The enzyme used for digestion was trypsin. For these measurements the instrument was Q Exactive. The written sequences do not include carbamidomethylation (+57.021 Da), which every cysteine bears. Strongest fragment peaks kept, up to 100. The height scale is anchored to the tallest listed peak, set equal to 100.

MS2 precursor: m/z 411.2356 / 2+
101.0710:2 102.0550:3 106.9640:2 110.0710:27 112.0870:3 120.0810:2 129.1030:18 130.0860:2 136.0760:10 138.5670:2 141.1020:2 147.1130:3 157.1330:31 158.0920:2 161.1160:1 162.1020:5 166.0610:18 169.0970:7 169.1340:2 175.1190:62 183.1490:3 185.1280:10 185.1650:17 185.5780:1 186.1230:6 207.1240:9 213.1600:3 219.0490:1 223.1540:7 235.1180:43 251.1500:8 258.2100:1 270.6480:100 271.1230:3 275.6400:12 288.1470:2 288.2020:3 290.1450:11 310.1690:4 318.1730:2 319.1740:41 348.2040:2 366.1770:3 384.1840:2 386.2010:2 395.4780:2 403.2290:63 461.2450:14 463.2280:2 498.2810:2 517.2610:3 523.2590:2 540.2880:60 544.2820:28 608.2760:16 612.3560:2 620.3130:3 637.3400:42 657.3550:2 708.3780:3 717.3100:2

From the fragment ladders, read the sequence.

Precursor m/z = 411.2356, charge = 2+, neutral mass = 820.457 Da.

Take water plus a proton (19.018) as the start and read the y series from the C-terminus:
y1 175.1190: +156.1012 = R
y2 290.1450: +115.0260 = D
y3 403.2290: +113.0840 = L/I
y4 540.2880: +137.0590 = H
y5 637.3400: +97.0520 = P
y6 708.3780: +71.0380 = A
MH+ - last y ion: 113.09 = L/I

The match is the peptide LAPHLDR. Its calculated mass is 820.456 Da. The masses do not tell L from I, so that choice is not read from the ladders.

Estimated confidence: high, 99%
What each peak is:
| m/z | ion |
|---|---|
| 110.07 | Imm-H |
| 112.09 | Imm-R-17 |
| 141.10 | int. AP-28 |
| 157.13 | a2 |
| 158.09 | y1-17 |
| 169.10 | int. AP |
| 175.12 | y1 |
| 185.13 | b2 |
| 207.12 | int. PH-28 |
| 223.15 | int. HL-28 |
| 235.12 | int. PH |
| 251.15 | int. HL |
| 270.65 | y4^2+ |
| 290.15 | y2 |
| 310.17 | y5-18^2+ |
| 319.17 | y5^2+ |
| 348.20 | int. PHL |
| 366.18 | int. HLD |
| 386.20 | y3-17 |
| 403.23 | y3 |
| 463.23 | int. PHLD |
| 523.26 | y4-17 |
| 540.29 | y4 |
| 620.31 | y5-17 |
| 637.34 | y5 |
| 708.38 | y6 |